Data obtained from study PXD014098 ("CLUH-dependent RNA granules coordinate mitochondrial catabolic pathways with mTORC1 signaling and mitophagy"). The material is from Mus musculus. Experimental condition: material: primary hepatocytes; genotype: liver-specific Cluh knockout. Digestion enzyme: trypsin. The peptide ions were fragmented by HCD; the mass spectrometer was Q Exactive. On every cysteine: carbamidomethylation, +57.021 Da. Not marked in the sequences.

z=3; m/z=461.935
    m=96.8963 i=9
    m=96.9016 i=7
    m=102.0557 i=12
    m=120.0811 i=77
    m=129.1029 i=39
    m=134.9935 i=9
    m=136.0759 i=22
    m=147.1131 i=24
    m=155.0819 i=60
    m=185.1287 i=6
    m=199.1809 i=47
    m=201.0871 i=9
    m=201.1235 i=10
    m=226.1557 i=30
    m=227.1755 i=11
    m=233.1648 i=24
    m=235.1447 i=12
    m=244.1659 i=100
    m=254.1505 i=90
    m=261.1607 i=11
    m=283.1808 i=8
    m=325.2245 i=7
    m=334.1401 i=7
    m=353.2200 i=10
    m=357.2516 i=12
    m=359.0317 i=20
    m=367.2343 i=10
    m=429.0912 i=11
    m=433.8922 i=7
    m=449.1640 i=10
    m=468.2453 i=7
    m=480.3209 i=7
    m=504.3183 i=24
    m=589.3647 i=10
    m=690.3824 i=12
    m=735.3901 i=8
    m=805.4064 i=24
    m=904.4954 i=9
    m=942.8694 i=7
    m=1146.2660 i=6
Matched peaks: 147.1131 is y1 +K, 244.1659 is y2 +P, 357.2516 is y3 +L, 504.3183 is y4 +F, 690.3824 is y6 +GE, 805.4064 is y7 +D, 227.1755 is b2 +II, 480.3209 is b5 +PGV, 129.1029 is y1-H2O, 226.1557 is y2-H2O, 199.1809 is a2, 155.0819 is int. PG, 233.1648 is int. FL-CO, 254.1505 is int. PGV, 261.1607 is int. FL, 334.1401 is int. GEF, 353.2200 is int. PGVV, 367.2343 is int. IPGV, 449.1640 is int. DGEF, 468.2453 is int. PGVVD, 102.0557 is E immonium, 120.0811 is F immonium
Likeliest peptide: IIPGVVDGEFLPK
Estimated confidence: 99%
PTMs: none; Monoisotopic mass: 1382.7810 Da; Intensity explained: 78%; Bond coverage: 8 of 12; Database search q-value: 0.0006; Protein match: Pyrethroid hydrolase Ces2e (Ces2e, Q8BK48); Location: 309-321; Neutral mass: 1382.783 Da